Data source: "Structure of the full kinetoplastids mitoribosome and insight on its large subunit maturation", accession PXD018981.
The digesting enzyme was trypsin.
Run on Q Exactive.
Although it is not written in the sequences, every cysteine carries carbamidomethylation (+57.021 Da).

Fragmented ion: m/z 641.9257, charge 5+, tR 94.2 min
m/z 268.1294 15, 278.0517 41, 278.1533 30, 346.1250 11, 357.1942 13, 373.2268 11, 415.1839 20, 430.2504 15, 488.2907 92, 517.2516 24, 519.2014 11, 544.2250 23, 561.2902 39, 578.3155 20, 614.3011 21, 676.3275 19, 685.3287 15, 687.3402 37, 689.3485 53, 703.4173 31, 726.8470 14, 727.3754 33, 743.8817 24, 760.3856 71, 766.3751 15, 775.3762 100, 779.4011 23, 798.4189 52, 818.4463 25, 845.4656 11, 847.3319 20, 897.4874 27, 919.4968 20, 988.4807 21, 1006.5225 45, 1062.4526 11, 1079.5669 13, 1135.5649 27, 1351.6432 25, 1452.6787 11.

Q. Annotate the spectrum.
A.
y2 +MK: 278.1533
y4 +PL: 488.2907
y6 +SK: 703.4173
y7 +D: 818.4463
y8 +T: 919.4968
y9 +S: 1006.5225
y10 +E: 1135.5649
y12 +SE: 1351.6432
y12^2: 676.3275
y13 +T: 1452.6787
y13^2: 726.8470
y14^2 +P: 775.3762
y14^3: 517.2516
b3 +KIM: 373.2268
b4 +G: 430.2504
b5 +M: 561.2902
b6 +Q: 689.3485
b7 +A: 760.3856
b9 +PM: 988.4807
b12^2 +KEQ: 687.3402
b13^2 +I: 743.8817
b14^2 +A: 779.4011
y14-H2O^2: 766.3751
b11-H2O^2: 614.3011
internal SEE: 346.1250
internal PMK: 357.1942
internal PTSE: 415.1839
internal PTSEE: 544.2250

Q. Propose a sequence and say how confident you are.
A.
  KIMGMQAPMKEQIAVPTSEESTDSKPLMK 0.99

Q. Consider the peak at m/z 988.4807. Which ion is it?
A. Ion: b9. m/z: 988.4807. Corresponds to the first 9 residues (KIMGMQAPM), charge 1+.

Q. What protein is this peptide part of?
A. Uncharacterized protein (LtaPh_3637500, A0A640KV49, Leishmania tarentolae), residues 164 to 192.

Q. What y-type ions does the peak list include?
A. y2, y4, y6, y7, y8, y9, y10, y12, y13 and y14.